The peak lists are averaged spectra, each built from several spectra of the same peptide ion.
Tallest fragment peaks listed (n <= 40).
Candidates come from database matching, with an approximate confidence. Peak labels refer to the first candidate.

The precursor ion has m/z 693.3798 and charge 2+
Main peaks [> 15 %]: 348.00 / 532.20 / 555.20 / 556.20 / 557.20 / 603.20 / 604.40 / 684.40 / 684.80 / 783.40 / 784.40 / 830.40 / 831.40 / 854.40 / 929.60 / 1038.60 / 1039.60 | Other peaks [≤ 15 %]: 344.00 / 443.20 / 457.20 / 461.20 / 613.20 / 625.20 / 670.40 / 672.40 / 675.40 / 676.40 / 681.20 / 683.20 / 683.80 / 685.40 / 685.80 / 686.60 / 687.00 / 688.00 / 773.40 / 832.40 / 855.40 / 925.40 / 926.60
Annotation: 348.00 (y3), 461.20 (y4), 532.20 (y5), 603.20 (y6), 773.40 (y8), 830.40 (y9), 929.60 (y10), 344.00 (b3), 457.20 (b4), 556.20 (b5), 613.20 (b6), 670.40 (b7), 783.40 (b8), 854.40 (b9), 925.40 (b10), 1038.60 (b11), 443.20 (y4-H2O), 684.40 (p-H2O++), 557.20 (b5 isotope), 784.40 (b8 isotope), 831.40 (y9 isotope), 855.40 (b9 isotope), 1039.60 (b11 isotope)
Ranking:
- IDDLVGGLAALSEL (confidence 0.99)
Modified residues: none | Chemical formula: C61H104N14O22 | Calculated mass: 1384.7450 Da | Share of listed intensity explained: 75% | Bond coverage: 9 of 13 | From protein: Hemoglobin subunit alpha (hbaa1, Q90487) | Protein positions: 75-88 | Order not shown by the fragments: I1-D3, S12-L14

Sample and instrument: The sample material stems from Danio rerio. Spectra were acquired by CID fragmentation. MS2 resolution: low (0.5 m/z tolerance).